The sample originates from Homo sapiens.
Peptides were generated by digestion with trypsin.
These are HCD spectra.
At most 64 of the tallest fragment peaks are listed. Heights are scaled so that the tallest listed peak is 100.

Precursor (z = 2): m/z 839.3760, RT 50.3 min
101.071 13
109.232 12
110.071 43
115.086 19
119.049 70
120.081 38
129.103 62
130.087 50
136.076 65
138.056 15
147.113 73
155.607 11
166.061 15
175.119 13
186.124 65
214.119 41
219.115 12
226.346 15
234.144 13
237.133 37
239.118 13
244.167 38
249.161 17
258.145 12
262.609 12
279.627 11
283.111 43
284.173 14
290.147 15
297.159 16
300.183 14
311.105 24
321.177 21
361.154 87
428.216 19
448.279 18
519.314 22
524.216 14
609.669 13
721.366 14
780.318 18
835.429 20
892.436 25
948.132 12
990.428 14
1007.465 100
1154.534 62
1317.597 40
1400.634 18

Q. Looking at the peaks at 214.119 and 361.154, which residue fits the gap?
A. The residue mass of methionine (M) with oxidation is 147.035, which matches the gap of 147.035.

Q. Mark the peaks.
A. 120.081 (F immonium), 129.103 (y(1)-H2O), 130.087 (y(1)-NH3), 136.076 (Y immonium), 147.113 (y(1)), 186.124 (a(2)), 214.119 (b(2)), 283.111 (internal M[Oxidation]Y-CO), 297.159 (b(3)-CH4SO), 311.105 (internal M[Oxidation]Y), 361.154 (b(3)), 448.279 (y(4)), 519.314 (y(5)), 524.216 (b(4)), 721.366 (y(7)), 892.436 (y(9)), 990.428 (y(10)-NH3), 1007.465 (y(10)), 1154.534 (y(11)), 1317.597 (y(12)), 1400.634 (y(13)-CH4SO)

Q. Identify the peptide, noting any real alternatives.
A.
1. NVM[Oxidation]YFN[Deamidated]GNSDASTIK | confident, 98%

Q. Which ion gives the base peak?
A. The peak at m/z 1007.465 comes from y(10), that is, the last 10 residues (NGNSDASTIK), charge 1+.